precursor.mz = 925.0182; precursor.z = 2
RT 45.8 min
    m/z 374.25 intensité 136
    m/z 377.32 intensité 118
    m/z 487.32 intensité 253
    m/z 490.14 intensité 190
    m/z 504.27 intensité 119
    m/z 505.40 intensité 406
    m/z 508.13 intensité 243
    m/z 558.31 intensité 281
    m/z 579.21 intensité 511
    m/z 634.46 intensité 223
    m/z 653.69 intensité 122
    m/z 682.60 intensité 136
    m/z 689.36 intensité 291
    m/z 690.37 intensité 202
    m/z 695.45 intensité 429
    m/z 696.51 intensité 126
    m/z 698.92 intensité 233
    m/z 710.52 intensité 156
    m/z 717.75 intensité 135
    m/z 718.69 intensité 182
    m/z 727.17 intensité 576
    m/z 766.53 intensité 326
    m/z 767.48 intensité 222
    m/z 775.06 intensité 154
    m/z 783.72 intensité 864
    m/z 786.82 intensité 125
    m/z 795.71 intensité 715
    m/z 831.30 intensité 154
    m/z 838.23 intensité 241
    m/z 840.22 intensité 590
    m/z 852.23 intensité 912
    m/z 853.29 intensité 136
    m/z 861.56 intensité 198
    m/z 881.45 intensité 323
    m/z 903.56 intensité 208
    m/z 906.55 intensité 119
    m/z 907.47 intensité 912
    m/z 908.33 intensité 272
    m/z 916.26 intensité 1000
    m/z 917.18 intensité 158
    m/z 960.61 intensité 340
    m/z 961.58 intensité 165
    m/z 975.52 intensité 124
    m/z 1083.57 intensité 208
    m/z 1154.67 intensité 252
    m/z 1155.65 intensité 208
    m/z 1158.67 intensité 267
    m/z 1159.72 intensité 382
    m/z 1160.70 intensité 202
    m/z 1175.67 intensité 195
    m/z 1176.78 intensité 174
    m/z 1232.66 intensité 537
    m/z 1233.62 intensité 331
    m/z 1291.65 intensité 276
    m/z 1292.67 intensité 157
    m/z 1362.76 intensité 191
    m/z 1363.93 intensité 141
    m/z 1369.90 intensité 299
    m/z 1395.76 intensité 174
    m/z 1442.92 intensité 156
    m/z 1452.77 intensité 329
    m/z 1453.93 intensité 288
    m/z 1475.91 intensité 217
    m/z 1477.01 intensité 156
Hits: {"VAILGYGSQGHAHALNLK": "90%"}
Modifications: none
Calculated mass: 1848.0006 Da
Cleavages seen: 15 of 17
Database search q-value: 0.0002
Precursor neutral mass: 1848.022 Da
Fragment matches:
y3 374.25
y4 487.32
y5 558.31
y6 695.45
y7 766.53
y8 903.56
y9 960.61
y11 1175.67
y12 1232.66
y13 1395.76
y14 1452.77
y14++ 727.17
y15++ 783.72
y16++ 840.22
b11 1083.57
b12 1154.67
b13 1291.65
b14 1362.76
b15 1475.91
b16++ 795.71
b17++ 852.23
p-H2O++ 916.26
y6 isotope 696.51
y9 isotope 961.58
b12 isotope 1155.65
y11 isotope 1176.78
y12 isotope 1233.62
b13 isotope 1292.67
b14 isotope 1363.93
y14 isotope 1453.93
b15 isotope 1477.01

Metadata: Sample source (organism): Acidithiobacillus caldus. Sample details: strain: DSM 8584; genome: GCF_000175575.2; setting: axenic continuous culture, 38 °C; medium: Mackintosh basal salt medium with 5 mM potassium tetrathionate, pH 2.0. The digestion used trypsin. Spectra from LTQ Orbitrap Elite, fragmentation method CID. MS2 resolution: low (0.5 m/z tolerance).